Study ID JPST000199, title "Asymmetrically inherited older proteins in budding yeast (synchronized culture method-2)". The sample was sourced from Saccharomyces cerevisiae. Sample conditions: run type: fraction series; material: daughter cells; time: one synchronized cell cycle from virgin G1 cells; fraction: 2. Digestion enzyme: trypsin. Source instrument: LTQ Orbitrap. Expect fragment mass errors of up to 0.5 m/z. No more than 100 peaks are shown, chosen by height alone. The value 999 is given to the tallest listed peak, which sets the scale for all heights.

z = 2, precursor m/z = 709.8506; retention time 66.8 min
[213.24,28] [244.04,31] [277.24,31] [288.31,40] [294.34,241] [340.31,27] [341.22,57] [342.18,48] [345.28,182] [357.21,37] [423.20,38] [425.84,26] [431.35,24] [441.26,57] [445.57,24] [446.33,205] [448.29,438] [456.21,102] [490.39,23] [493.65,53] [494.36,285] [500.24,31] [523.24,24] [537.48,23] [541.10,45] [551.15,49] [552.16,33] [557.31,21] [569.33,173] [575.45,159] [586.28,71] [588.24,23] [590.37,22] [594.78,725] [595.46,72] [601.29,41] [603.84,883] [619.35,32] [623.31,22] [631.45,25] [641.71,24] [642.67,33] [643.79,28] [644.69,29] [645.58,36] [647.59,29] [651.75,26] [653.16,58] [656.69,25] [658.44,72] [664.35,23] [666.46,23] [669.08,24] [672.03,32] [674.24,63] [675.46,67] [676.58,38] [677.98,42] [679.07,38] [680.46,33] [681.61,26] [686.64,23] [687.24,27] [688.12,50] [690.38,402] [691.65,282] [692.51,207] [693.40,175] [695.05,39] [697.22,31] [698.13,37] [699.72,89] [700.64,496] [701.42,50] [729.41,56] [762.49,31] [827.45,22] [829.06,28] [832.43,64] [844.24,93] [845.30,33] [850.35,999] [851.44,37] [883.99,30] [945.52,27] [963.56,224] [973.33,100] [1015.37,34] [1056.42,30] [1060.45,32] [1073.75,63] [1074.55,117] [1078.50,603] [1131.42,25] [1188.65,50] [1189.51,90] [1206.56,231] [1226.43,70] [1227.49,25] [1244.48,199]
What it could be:
1. LVQDLC(cam)DETGIR (0.99)
Monoisotopic mass: 1417.6871 Da
Bond coverage: 10 of 11
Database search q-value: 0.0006
From protein: DNA-binding protein RAP1 (RAP1, P11938)
Position in protein: 736-747
Measured neutral mass: 1417.687 Da
Residues the ladder does not order: L1-V2
Peak labels:
  850.35 y(7)
  603.84 y(10) 2+
  594.78 y(10)-H2O 2+
  1078.50 y(9)
  700.64 parent-H2O 2+
  690.38 y(6)
  1206.56 y(10)
  963.56 y(8)
  446.33 y(4)
  1244.48 b(11)
  345.28 y(3)
  569.33 b(5)
  575.45 y(5)
  1074.55 b(9)
  456.21 b(4)
  973.33 b(8)
  1189.51 y(10)-NH3
  832.43 y(7)-H2O
  341.22 b(3)
  729.41 b(6)
  1188.65 y(10)-H2O
  288.31 y(2)
  851.44 y(7) iso1
  1060.45 y(9)-H2O
  1056.42 b(9)-H2O
  213.24 b(2)
  1131.42 b(10)
  827.45 b(7)-NH3
  557.31 y(5)-H2O